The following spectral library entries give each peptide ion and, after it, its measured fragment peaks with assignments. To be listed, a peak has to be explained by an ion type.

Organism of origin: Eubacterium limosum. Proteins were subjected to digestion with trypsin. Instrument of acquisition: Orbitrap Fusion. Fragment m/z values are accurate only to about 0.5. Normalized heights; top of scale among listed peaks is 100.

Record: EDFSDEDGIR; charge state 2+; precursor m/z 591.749
175.14 10 y1+
227.14 12 b2-H2O+
245.07 9 b2+
345.24 66 y3+
374.14 26 b3-H2O+
392.23 11 b3+
443.33 11 y4-NH3+
460.30 51 y4+
461.17 54 b4-H2O+
462.21 7 b4-H2O+ iso1
469.69 34 y8++
566.20 7 a5+
571.33 25 y5-H2O+
576.12 26 b5-H2O+
576.96 11 b5-H2O+ iso1
582.67 100 precursor-H2O++
686.35 24 y6-H2O+
704.33 55 y6+
705.34 18 y6+ iso1
773.31 10 y7-H2O+
791.31 71 y7+
792.44 20 y7+ iso1
877.33 12 b8-H2O+
938.40 27 y8+
939.37 14 y8+ iso1
990.39 32 b9-H2O+
1008.43 12 b9+
Certainty: firm, 99%

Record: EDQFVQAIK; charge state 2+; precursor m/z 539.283
227.13 4 b2-H2O+
245.14 3 b2+
260.24 7 y2+
331.23 25 y3+
355.11 34 b3-H2O+
373.23 4 b3+
442.38 4 y4-NH3+
459.34 100 y4+
460.32 21 y4+ iso1
502.21 42 b4-H2O+
520.13 4 b4+
530.23 97 precursor-H2O++
558.43 41 y5+
559.40 14 y5+ iso1
601.28 62 b5-H2O+
619.33 6 b5+
705.52 26 y6+
706.45 12 y6+ iso1
729.33 4 b6-H2O+
747.36 2 b6+
800.42 24 b7-H2O+
833.58 9 y7+
834.67 3 y7+ iso1
913.47 45 b8-H2O+
930.51 2 y8-H2O+
931.48 18 b8+
932.53 7 b8+ iso1
Certainty: firm, 99%

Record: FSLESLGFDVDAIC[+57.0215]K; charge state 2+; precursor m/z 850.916
307.16 13 y2+
330.15 15 b3-H2O+
420.22 6 y3+
477.21 6 b4+
491.34 10 y4+
606.28 22 y5+
607.27 9 y5+ iso1
659.25 21 b6-H2O+
677.28 21 b6+
678.32 8 b6+ iso1
705.28 14 y6+
716.40 9 b7-H2O+
733.97 16 y13++
820.29 40 y7+
821.29 22 y7+ iso1
842.08 11 precursor-H2O++
863.40 8 b8-H2O+
881.40 7 b8+
882.50 5 b8+ iso1
967.43 33 y8+
968.41 15 y8+ iso1
1024.43 100 y9+
1025.41 64 y9+ iso1
1095.60 12 b10+
1096.46 7 b10+ iso1
1137.49 22 y10+
1138.49 15 y10+ iso1
1210.50 7 b11+
1224.46 31 y11+
1225.49 10 y11+ iso1
1281.42 6 b12+
1353.62 7 y12+
1376.63 15 b13-H2O+
1394.58 15 b13+
1395.69 9 b13+ iso1
Certainty: firm, 99%

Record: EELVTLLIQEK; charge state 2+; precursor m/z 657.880
276.15 5 y2+
354.05 21 b3-H2O+
372.11 9 b3+
386.15 6 y3-H2O+
387.08 6 y3-NH3+
404.20 40 y3+
405.25 4 y3+ iso1
453.24 31 b4-H2O+
471.29 11 b4+
517.28 55 y4+
518.20 12 y4+ iso1
554.22 14 b5-H2O+
572.29 7 b5+
630.34 64 y5+
631.30 22 y5+ iso1
649.35 46 precursor-H2O++
667.35 10 b6-H2O+
685.45 9 b6+
743.38 22 y6+
744.51 6 y6+ iso1
780.40 37 b7-H2O+
781.37 9 b7-H2O+ iso1
798.43 16 b7+
799.43 8 b7+ iso1
844.49 100 y7+
845.45 39 y7+ iso1
893.58 20 b8-H2O+
894.42 11 b8-H2O+ iso1
911.53 17 b8+
912.41 5 b8+ iso1
943.59 18 y8+
944.65 6 y8+ iso1
1056.67 8 y9+
1057.58 5 y9+ iso1
Certainty: firm, 99%

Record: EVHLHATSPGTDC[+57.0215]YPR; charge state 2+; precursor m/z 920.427
366.17 14 b3+
595.29 28 y4+
811.24 9 y6+
857.32 22 b8-H2O+
858.31 14 b8-H2O+ iso1
868.34 19 y7+
911.56 100 precursor-H2O++
965.50 32 y8+
966.39 10 y8+ iso1
1052.41 15 y9+
1206.54 20 y11-H2O+
1224.43 29 y11+
1225.44 18 y11+ iso1
1245.48 24 b12+
1361.61 32 y12+
1362.47 15 y12+ iso1
1474.62 14 y13+
Certainty: firm, 99%

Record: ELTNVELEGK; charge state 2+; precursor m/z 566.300
204.14 13 y2+
215.19 2 a2+
225.14 2 b2-H2O+
243.18 3 b2+
315.22 5 y3-H2O+
326.10 6 b3-H2O+
333.15 14 y3+
440.14 7 b4-H2O+
445.31 14 y8++
446.26 18 y4+
447.23 5 y4+ iso1
539.27 55 b5-H2O+
557.41 100 precursor-H2O++
575.27 55 y5+
576.25 14 y5+ iso1
668.29 12 b6-H2O+
674.31 11 y6+
675.35 4 y6+ iso1
686.43 2 b6+
781.39 10 b7-H2O+
788.41 9 y7+
789.35 4 y7+ iso1
889.38 12 y8+
890.40 6 y8+ iso1
910.35 14 b8-H2O+
911.27 4 b8-H2O+ iso1
928.40 3 b8+
Certainty: firm, 99%